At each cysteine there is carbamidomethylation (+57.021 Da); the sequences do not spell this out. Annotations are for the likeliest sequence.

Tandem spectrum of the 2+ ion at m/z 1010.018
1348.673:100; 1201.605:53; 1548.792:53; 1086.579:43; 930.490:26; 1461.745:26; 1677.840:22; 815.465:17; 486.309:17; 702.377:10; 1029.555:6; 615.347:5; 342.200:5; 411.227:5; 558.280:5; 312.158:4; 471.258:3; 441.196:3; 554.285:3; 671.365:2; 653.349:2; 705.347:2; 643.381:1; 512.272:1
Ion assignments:
  486.309 y4
  615.347 y5 +E
  702.377 y6 +S
  815.465 y7 +L
  930.490 y8 +D
  1029.555 y9 +V
  1086.579 y10 +G
  1201.605 y11 +D
  1348.673 y12 +F
  1461.745 y13 +L
  1548.792 y14 +S
  1677.840 y15 +E
  342.200 b3 +VEI
  558.280 b5 +ES
  671.365 b6 +L
  653.349 b6-H2O
Interpretation: VEIESLFDGVDLSEPLTR
P(correct): 99%
Modifications: none
Molecular formula: C89H143N21O32
Calculated mass: 2018.0208 Da
Share of listed intensity explained: 95%
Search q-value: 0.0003
Residues the ladder does not order: V1-I3, P15-R18

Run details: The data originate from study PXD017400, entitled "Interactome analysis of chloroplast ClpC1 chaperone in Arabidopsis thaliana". The sample under study is from Arabidopsis thaliana. Sample details: material: rosette leaf, StrepTactin affinity eluate. For digestion, trypsin was used. The measurements were made on Q Exactive.